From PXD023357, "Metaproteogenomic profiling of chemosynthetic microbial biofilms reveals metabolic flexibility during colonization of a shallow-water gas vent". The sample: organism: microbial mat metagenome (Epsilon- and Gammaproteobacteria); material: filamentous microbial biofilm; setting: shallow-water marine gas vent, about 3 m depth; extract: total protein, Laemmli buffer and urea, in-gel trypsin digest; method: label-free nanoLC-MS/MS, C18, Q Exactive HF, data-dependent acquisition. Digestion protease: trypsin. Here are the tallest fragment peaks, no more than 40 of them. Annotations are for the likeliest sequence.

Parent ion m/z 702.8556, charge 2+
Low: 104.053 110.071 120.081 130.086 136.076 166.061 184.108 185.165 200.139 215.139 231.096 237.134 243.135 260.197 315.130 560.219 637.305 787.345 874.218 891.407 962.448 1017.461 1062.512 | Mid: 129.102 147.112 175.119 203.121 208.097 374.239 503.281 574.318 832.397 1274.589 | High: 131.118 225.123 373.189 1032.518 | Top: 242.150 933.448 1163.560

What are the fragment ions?
mz,ion
104.05,M immonium
129.10,y1-H2O
130.09,y1-NH3
147.11,y1
225.12,b2-NH3
231.10,TE internal
242.15,b2
260.20,y2
315.13,AEN internal
373.19,b3
374.24,y3
503.28,y4
574.32,y5
637.31,y11-H2O(2+)
832.40,y7
933.45,y8
1032.52,y9
1163.56,y10
1274.59,y11-NH3

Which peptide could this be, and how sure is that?
1) LQMVTEEAENLK	99%